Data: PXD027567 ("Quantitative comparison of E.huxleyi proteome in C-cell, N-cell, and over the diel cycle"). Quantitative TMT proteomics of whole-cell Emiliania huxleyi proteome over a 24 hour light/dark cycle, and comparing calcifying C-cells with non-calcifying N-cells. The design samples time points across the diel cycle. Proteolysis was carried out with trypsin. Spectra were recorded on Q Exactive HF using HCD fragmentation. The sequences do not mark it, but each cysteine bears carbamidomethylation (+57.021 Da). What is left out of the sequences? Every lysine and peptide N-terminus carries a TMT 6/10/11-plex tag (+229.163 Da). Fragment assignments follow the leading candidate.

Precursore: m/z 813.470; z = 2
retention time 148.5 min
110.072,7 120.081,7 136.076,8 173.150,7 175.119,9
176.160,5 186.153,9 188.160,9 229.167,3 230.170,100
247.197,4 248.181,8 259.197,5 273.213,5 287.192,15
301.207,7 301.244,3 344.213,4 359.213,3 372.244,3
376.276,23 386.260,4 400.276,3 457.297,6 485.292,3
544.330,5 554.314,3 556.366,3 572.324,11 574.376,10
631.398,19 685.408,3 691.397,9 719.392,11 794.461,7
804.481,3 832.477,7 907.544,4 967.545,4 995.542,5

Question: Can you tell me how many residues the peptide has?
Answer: Peptide length = 11 residues.

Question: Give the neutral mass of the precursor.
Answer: Multiplying (m/z − 1.00728) by 2 gives a neutral mass of 1624.925 Da.

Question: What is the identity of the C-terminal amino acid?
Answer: Lysine (K).

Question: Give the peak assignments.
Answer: 376.276: y1+ +K, 574.376: y3+ +PT, 631.398: y4+ +G, 794.461: y5+ +Y, 907.544: y6+ +L, 287.192: b1+ +G, 485.292: b3+ +PT, 572.324: b4+ +S, 719.392: b5+ +F, 832.477: b6+ +L, 995.542: b7+ +Y, 556.366: y3-H2O+, 554.314: b4-H2O+, 259.197: a1+, 457.297: a3+, 544.330: a4+, 691.397: a5+, 804.481: a6+, 967.545: a7+, 120.081: immonium F, 136.076: immonium Y, 230.170: whole tag

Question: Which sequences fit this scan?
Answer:
#1 GPTSFLYGPTK 99%

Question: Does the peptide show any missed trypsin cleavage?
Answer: There are none.

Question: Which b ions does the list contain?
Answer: b1, b3, b4, b5, b6 and b7.